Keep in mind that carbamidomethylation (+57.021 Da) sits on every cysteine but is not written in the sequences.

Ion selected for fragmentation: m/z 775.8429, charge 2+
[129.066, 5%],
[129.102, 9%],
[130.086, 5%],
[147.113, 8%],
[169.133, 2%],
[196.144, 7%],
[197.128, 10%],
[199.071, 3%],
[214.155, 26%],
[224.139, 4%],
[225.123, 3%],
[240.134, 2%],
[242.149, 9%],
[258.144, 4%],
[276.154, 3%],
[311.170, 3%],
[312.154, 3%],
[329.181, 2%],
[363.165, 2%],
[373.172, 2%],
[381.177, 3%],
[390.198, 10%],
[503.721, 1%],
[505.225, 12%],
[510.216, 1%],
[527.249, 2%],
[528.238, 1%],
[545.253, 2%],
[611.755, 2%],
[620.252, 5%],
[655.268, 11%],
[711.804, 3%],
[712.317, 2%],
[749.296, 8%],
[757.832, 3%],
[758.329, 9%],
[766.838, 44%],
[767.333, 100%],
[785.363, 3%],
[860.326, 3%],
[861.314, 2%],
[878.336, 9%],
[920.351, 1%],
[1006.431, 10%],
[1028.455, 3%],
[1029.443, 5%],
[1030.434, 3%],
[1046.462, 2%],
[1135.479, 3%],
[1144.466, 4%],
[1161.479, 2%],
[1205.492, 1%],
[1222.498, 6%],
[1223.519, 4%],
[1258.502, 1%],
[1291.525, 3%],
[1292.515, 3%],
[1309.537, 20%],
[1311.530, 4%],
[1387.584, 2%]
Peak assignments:
ion	m/z
y1-H2O	129.102
y1-NH3	130.086
y1	147.113
a2	214.155
b2-H2O	224.139
b2-NH3	225.123
b2	242.149
y2-H2O	258.144
y2	276.154
b3-H2O	311.170
b3-NH3	312.154
b3	329.181
y3-NH3	373.172
y3	390.198
y8(2+)	503.721
y4	505.225
b5-H2O	527.249
b5	545.253
y10(2+)	611.755
y5	620.252
y11(2+)	655.268
y6	749.296
parent-H2O(2+)	766.838
parent-NH3(2+)	767.333
b7-NH3	785.363
y7-H2O	860.326
y7-NH3	861.314
y7	878.336
y8	1006.431
b9-H2O	1028.455
b9-NH3	1029.443
b9	1046.462
y9	1135.479
b10-NH3	1144.466
b10	1161.479
y10-NH3	1205.492
y10	1222.498
b11-NH3	1258.502
y11-H2O	1291.525
y11-NH3	1292.515
y11	1309.537
Possible peptides:
1. QISSEKEEDDNEK 99%
Mods: none
Theoretical neutral mass: 1549.6744 Da
Precursor error: -2.0 ppm
Protein's organism: Homo sapiens
Neutral mass: 1549.671 Da
Residues the ladder does not order: Q1-I2

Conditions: The origin of the sample is Homo sapiens. Experimental condition: strain: LoVo. Peptide fragmentation: HCD.